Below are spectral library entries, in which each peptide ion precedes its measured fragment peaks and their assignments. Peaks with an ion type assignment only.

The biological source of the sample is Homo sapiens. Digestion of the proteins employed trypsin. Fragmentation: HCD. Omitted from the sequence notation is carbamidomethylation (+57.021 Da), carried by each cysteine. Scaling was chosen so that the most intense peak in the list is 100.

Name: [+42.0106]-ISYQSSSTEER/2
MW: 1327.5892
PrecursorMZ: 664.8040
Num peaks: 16
101.070 16 Imm-Q
128.107 79 a1
136.076 36 Imm-Y
175.119 29 y1
215.138 39 a2
225.123 57 b2-H2O
243.135 50 b2
388.190 13 b3-H2O
534.259 16 b4
621.297 13 b5
655.797 48 parent-H2O++
708.308 25 b6
795.348 100 b7
923.406 73 y8
1086.468 94 y9
1173.500 72 y10
Confidence in the match: high, 99%

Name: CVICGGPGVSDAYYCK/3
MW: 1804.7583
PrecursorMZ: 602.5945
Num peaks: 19
127.087 52 internal GP-CO
129.102 83 y1-H2O
130.087 33 y1-NH3
133.043 24 a1
136.076 100 Imm-Y
147.113 53 y1
155.082 28 internal GP
203.066 24 internal SD
232.112 65 a2
260.107 46 b2
307.143 100 y2
373.191 21 b3
470.206 73 y3
633.270 44 y4
647.263 70 b6
704.308 78 y5
801.335 45 b8
819.329 35 y6
906.359 86 y7
Confidence in the match: high, 99%

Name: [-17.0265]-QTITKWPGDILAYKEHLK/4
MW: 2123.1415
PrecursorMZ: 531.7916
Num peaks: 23
129.102 100 y1-H2O
136.075 24 Imm-Y
147.112 22 y1
159.091 59 Imm-W
230.148 37 internal TK
270.107 33 internal PGD
380.224 86 y3-NH3
383.192 16 internal PGDI
416.230 29 internal TKW
427.216 16 b4
461.924 27 y12+++
557.829 14 y9++
567.310 19 internal PGDILA
600.329 15 y15+++
643.858 31 y11++
654.386 16 y5
692.381 72 y12++
692.881 81 y12++ M+1
741.387 27 b6
785.419 47 y13++
817.455 29 y6
888.490 29 y7
1001.573 23 y8
Confidence in the match: high, 99%

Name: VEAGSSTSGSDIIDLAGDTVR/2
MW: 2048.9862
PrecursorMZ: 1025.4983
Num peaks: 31
175.118 24 y1
201.123 29 a2
229.117 55 b2
258.107 9 internal EAG
300.154 17 b3
357.175 15 b4
375.233 39 y3
426.197 16 b5-H2O
444.207 12 b5
490.259 11 y4
513.229 13 b6-H2O
547.281 77 y5
614.275 16 b7-H2O
618.317 77 y6
701.308 11 b8-H2O
731.402 62 y7
845.357 9 b10-H2O
846.428 100 y8
911.440 24 y19++
959.512 84 y9
978.390 16 b11
1072.596 35 y10
1091.479 16 b12
1187.622 34 y11
1274.652 39 y12
1331.674 89 y13
1418.709 97 y14
1519.754 50 y15
1606.787 42 y16
1693.807 14 y17
1821.860 13 y19
Confidence in the match: high, 99%

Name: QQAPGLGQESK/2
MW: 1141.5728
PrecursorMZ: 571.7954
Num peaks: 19
129.103 10 y1-H2O
147.113 6 y1
155.082 29 internal PG
226.119 21 internal APG
234.145 25 y2
239.115 29 b2-H2O
240.099 61 b2-NH3
257.126 20 b2
310.152 21 b3-H2O
311.134 36 b3-NH3
328.163 19 b3
408.219 19 y8++
465.213 19 b5-NH3
548.271 45 y5
562.794 46 parent-H2O++
661.355 7 y6
718.380 27 y7
815.425 100 y8
886.466 34 y9
Confidence in the match: high, 99%

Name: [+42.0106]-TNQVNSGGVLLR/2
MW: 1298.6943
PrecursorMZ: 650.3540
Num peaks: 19
101.071 9 Imm-Q
116.071 10 a1
175.119 14 y1
240.098 17 b2-H2O
241.082 11 b2-NH3
243.110 7 internal NQ
258.109 15 b2
288.207 5 y2
368.157 17 b3-H2O
369.143 8 b3-NH3
386.168 27 b3
401.293 5 y3
512.805 7 y10-H2O++
557.383 5 y5
614.398 19 y6
701.432 30 y7
815.474 100 y8
914.545 48 y9
1042.605 24 y10
Confidence in the match: high, 99%